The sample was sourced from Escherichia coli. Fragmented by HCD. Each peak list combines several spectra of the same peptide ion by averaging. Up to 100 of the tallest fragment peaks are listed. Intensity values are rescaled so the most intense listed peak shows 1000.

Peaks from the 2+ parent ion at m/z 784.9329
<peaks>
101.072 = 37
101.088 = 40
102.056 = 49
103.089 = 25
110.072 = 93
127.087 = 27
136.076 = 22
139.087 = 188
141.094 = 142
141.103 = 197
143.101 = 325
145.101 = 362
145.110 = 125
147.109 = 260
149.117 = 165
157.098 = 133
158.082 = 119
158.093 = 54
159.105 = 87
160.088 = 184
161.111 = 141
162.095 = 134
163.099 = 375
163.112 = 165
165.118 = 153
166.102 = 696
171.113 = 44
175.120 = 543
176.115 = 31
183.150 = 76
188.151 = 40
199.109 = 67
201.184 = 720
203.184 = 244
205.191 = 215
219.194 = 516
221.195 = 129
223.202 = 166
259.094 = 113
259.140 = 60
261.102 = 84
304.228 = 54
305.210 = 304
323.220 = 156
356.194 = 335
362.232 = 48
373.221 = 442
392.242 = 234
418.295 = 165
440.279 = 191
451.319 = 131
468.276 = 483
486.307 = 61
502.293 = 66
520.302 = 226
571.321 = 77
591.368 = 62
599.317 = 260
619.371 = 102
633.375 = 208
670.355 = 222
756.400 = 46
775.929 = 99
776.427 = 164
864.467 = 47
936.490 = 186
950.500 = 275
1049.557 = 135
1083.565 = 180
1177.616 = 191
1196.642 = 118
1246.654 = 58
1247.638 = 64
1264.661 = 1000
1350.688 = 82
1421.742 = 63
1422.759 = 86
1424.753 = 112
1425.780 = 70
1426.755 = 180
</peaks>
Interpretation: [+304.2054]-SQVSTEFIPTR
Estimated confidence: 0.99
Calculated monoisotopic mass: 1567.8513 Da
Protein: Molybdenum cofactor biosynthesis protein B (moaB, P0AEZ9)
Peak labels:
175.12  y1
373.22  y3
486.31  y4
633.38  y5
950.50  y8
1049.56  y9
1177.62  y10
392.24  b1
520.30  b2
619.37  b3
936.49  b6
1083.57  b7
1196.64  b8
158.09  y1-17
259.14  y2-17
356.19  y3-17
502.29  b2-18
591.37  a3
775.93  precursor-18^2+
776.43  precursor-17^2+
101.07  Q immonium
102.06  E immonium
305.21  tag ion